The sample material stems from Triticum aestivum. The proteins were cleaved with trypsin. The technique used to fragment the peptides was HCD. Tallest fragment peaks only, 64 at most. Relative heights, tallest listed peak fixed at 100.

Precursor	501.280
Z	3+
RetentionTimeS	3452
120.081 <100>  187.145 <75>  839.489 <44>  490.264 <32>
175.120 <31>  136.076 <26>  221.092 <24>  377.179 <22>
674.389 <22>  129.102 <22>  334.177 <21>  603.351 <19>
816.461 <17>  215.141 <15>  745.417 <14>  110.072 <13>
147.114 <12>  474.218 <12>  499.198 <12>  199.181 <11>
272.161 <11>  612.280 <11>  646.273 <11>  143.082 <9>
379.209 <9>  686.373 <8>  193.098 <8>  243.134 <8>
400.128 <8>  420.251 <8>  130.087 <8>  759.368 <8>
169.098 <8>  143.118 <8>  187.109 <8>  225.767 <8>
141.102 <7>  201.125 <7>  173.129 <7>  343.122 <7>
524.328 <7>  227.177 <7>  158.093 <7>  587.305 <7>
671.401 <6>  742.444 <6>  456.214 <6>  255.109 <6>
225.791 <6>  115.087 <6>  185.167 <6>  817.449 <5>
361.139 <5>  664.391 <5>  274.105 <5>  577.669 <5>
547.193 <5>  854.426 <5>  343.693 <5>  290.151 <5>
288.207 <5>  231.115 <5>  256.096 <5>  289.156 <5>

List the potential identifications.
ISDSALVAAALLSDR
ID confidence: 99%

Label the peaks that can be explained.
y1 = 175.120 | y2 = 290.151 | y3 = 377.179 | y4 = 490.264 | y5 = 603.351 | y6 = 674.389 | y7 = 745.417 | y8 = 816.461 | b2 = 201.125 | b5 = 474.218 | b6 = 587.305 | b7 = 686.373 | y1-NH3 = 158.093 | b5-H2O = 456.214 | a2 = 173.129 | int. DSA-H2O = 256.096 | int. SAL = 272.161 | int. DSA = 274.105 | int. SDSA = 361.139

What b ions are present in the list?
b2, b5, b6 and b7.

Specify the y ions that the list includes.
y1, y2, y3, y4, y5, y6, y7 and y8.

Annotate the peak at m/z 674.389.
The identity of the m/z 674.389 peak is y6: the last 6 residues (ALLSDR), charge 1+.

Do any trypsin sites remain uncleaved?
No.